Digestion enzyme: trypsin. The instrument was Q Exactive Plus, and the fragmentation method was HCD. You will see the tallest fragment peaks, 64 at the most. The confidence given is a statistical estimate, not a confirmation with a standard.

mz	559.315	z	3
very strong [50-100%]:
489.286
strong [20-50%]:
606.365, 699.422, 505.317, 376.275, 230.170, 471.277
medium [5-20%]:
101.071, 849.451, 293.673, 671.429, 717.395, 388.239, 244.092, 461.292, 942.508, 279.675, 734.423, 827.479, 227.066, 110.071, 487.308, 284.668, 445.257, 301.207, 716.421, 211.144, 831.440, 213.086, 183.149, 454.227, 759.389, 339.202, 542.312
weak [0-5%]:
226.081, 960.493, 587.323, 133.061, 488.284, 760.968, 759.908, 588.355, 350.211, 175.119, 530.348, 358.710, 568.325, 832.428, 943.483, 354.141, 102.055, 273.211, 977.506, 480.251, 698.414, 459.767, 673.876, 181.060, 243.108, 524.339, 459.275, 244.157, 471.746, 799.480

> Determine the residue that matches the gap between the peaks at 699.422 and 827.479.
The two peaks differ by 128.057; this matches glutamine (Q), residue mass 128.059.

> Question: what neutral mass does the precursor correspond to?
With 1.00728 as the proton mass, (m/z − 1.00728) × 3 = 1674.923 Da.

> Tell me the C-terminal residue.
Lysine (K)

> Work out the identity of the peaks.
y1 +K[+229.1629] at 376.275 | y2 +E at 505.317 | y3 +T at 606.365 | y4 +Q at 734.423 | y5 +D at 849.451 | y6 +Q at 977.506 | b1 +[+229.1629]-A at 301.207 | b2 +S at 388.239 | b3 +T at 489.286 | b5 +PL at 699.422 | b6 +Q at 827.479 | b7 +D at 942.508 | y2-H2O at 487.308 | y2-H2O++ at 244.157 | y3-H2O at 588.355 | y4-NH3 at 717.395 | y4-H2O++ at 358.710 | y5-H2O at 831.440 | y5-NH3 at 832.428 | y6-H2O++ at 480.251 | b3-H2O at 471.277 | b4-H2O at 568.325 | a1 at 273.211 | a3 at 461.292 | a5 at 671.429 | internal PL-CO at 183.149 | internal PL at 211.144 | internal QD at 244.092 | internal PLQ at 339.202 | internal PLQD at 454.227 | Q immonium at 101.071 | E immonium at 102.055 | intact tag at 230.170

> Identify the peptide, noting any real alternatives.
[+229.1629]-ASTPLQDQTEK[+229.1629] (99%)

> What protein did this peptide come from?
Double-stranded RNA-binding protein Staufen homolog 2 (STAU2, A0A8V0XED3), residues 403 to 413; number of other genes with the same peptide: 1.

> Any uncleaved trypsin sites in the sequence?
None present.

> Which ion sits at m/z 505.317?
m/z 505.317, ion y2, the last 2 residues (EK), charge 1+.